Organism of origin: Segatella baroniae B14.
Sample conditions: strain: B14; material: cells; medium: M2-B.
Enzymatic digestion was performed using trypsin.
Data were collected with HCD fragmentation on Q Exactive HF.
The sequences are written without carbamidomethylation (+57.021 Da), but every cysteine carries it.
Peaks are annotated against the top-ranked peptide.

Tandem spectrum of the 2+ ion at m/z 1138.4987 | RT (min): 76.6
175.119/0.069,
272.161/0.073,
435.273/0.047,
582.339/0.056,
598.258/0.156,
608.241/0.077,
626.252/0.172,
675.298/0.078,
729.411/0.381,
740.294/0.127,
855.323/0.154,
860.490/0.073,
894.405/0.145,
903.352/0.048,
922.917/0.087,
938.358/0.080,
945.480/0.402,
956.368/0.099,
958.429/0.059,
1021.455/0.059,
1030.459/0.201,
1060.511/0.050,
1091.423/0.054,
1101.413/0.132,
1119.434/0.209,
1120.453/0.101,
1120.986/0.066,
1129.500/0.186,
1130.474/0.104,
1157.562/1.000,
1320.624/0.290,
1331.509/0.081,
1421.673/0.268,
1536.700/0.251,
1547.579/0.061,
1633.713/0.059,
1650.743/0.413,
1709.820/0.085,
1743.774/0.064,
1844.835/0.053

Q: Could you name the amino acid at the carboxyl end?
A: That is arginine (R).

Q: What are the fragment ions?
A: 1157.562 y9 | 1650.743 y13 | 945.480 y7 | 729.411 y5 | 1320.624 y10 | 1421.673 y11 | 1536.700 y12 | 1119.434 b11 | 1030.459 y18++ | 1129.500 precursor-H2O++ | 626.252 b7 | 598.258 a7 | 855.323 b9 | 894.405 y14++ | 1101.413 b11-H2O | 740.294 b8 | 956.368 b10 | 922.917 y15++ | 1331.509 b13 | 938.358 b10-H2O | 608.241 b7-H2O | 175.119 y1 | 1547.579 b15 | 1021.455 y18-H2O++ | 958.429 y16++ | 1633.713 y13-NH3 | 582.339 y4 | 1844.835 y15 | 1060.511 y8 | 435.273 y3

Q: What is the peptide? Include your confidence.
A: TDGSAGHNDTYPDTDFFLFR
Estimated probability: 99%

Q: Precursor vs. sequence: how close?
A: A theoretical m/z of 1138.4982 puts the error at +0.5 ppm.

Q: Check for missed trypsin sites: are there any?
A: None were missed.

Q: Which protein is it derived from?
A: Outer membrane protein (PBR_0331, D8DXY2), residues 402 to 421.

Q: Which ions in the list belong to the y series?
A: y1, y3, y4, y5, y7, y8, y9, y10, y11, y12, y13, y14, y15, y16 and y18.